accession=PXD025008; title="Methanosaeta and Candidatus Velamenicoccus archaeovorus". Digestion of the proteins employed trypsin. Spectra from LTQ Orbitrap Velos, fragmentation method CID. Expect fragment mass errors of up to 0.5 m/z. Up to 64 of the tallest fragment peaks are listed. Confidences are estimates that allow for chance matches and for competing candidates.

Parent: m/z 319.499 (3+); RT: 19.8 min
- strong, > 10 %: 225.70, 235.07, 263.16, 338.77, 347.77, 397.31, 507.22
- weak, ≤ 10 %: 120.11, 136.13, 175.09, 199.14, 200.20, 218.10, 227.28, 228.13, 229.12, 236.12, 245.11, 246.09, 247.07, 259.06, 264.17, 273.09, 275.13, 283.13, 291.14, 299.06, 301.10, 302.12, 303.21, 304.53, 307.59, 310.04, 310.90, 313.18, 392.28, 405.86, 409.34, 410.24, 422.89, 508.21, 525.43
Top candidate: YVEDFKR (prob. 99%)
PTMs: none
Theoretical neutral mass: 955.4763 Da
Intensity explained: 77%
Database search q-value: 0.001
Stretches of unproven order: F5-K6
Identified fragments: 175.09 y(1) +R | 225.70 y(3)²⁺ +FK | 283.13 y(4)²⁺ +D | 347.77 y(5)²⁺ +E | 397.31 y(6)²⁺ +V | 263.16 b(2) +YV | 507.22 b(4) +ED | 338.77 y(5)-H2O²⁺ | 235.07 a(2) | 508.21 b(4) iso1